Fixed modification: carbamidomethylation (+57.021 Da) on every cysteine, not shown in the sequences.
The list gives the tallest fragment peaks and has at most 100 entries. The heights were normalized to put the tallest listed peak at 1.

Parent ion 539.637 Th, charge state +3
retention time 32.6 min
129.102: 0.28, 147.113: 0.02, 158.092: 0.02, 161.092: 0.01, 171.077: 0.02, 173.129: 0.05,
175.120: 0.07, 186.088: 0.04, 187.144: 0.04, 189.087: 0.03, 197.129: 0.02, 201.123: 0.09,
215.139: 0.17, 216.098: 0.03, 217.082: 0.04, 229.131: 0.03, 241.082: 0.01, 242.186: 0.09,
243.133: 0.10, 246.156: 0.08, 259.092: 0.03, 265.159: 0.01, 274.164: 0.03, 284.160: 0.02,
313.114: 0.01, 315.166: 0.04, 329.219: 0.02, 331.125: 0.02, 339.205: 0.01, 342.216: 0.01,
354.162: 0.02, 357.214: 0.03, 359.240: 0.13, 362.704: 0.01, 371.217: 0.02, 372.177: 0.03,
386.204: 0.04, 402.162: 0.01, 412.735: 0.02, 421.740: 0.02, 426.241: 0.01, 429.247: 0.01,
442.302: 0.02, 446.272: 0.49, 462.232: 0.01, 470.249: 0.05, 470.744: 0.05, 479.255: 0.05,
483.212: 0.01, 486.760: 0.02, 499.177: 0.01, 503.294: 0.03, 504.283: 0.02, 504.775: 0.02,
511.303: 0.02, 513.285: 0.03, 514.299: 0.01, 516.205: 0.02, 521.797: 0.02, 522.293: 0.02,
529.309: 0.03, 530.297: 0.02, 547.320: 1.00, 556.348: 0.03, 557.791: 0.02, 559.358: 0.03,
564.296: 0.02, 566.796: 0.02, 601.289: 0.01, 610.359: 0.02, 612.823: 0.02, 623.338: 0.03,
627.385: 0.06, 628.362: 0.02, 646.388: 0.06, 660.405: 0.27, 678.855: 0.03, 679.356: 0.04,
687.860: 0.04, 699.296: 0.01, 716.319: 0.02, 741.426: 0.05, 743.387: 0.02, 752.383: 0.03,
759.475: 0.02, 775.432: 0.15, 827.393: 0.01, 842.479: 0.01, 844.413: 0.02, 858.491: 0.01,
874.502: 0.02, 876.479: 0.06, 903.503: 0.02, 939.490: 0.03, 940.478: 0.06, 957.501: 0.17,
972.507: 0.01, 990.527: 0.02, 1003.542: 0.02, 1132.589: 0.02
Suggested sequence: LKSLNANTDITSLAR
Conf.: 95%
PTMs: none
Molecular formula: C68H121N21O24
Measured neutral mass: 1615.889 Da
Residues whose order the peaks leave open: L1-K2
Fragment matches: 158.092 -> y1-NH3 | 161.092 -> TS-CO internal | 171.077 -> TS-H2O internal | 173.129 -> SL-CO internal | 175.120 -> y1 | 186.088 -> NA internal | 187.144 -> IT-CO internal | 189.087 -> TS internal | 197.129 -> IT-H2O internal | 201.123 -> SL internal | 215.139 -> IT internal | 216.098 -> NT internal | 217.082 -> TD internal | 229.131 -> y2-NH3 | 242.186 -> b2 | 246.156 -> y2 | 265.159 -> y5-H2O++ | 274.164 -> y5++ | 313.114 -> NTD-H2O internal | 315.166 -> SLN internal | 329.219 -> b3 | 331.125 -> NTD internal | 342.216 -> y3-NH3 | 359.240 -> y3 | 362.704 -> b7-NH3++ | 371.217 -> b7++ | 386.204 -> SLNA internal | 402.162 -> ANTD internal | 412.735 -> b8-H2O++ | 421.740 -> b8++ | 429.247 -> y4-NH3 | 442.302 -> b4 | 446.272 -> y4 | 470.249 -> b9-H2O++ | 470.744 -> b9-NH3++ | 479.255 -> b9++ | 486.760 -> y9-H2O++ | 529.309 -> y5-H2O | 530.297 -> y5-NH3 | 547.320 -> y5 | 556.348 -> b5 | 610.359 -> b6-NH3 | 627.385 -> b6 | 660.405 -> y6 | 679.356 -> y13-H2O++ | 741.426 -> b7 | 775.432 -> y7 | 842.479 -> b8 | 876.479 -> y8 | 939.490 -> b9-H2O | 940.478 -> b9-NH3 | 957.501 -> b9 | 972.507 -> y9-H2O | 990.527 -> y9

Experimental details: Recorded for this sample: run type: standard. The technique used to fragment the peptides was HCD. These are synthetic peptides, not a digest.